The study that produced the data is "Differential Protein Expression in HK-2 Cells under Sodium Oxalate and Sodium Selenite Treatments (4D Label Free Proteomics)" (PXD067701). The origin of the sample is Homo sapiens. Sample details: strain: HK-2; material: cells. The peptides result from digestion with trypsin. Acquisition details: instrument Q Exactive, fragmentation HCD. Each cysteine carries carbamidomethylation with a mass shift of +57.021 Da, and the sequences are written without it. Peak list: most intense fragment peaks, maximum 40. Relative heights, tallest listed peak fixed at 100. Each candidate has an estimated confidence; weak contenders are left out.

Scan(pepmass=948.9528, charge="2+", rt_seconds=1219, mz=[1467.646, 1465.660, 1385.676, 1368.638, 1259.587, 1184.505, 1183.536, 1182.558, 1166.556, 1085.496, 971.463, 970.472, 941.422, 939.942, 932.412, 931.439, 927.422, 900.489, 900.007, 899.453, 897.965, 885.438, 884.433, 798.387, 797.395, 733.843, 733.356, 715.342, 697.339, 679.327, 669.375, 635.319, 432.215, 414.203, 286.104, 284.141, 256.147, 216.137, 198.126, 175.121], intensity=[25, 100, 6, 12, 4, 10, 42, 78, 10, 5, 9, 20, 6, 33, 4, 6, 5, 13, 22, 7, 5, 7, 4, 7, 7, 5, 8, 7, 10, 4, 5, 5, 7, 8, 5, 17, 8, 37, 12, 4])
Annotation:
y1 175.121
SK-H2O internal 198.126
SK internal 216.137
PW-CO internal 256.147
PW internal 284.141
b3-H2O 286.104
b4-H2O 414.203
b4 432.215
y7 635.319
b6-H2O 697.339
b6 715.342
y14 2+ 733.356
y15 2+ 797.395
y8 798.387
y17 2+ 884.433
b8 927.422
prec-H2O 2+ 939.942
y10 970.472
y11 1085.496
y12 1182.558
y13 1368.638
Peptide call: ESSKPWPDATYGTGSASR
Assignment confidence: secure, 99%
Other candidates: none
Theoretical neutral mass: 1895.8650 Da
Mass error: +13.7 ppm
Matched intensity: 51%
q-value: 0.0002
From protein: Thyroid hormone receptor-associated protein 3 (THRAP3, Q9Y2W1)
Location: 218-235
Organism: Homo sapiens
Order not shown by the fragments: A9-T10, G12-S17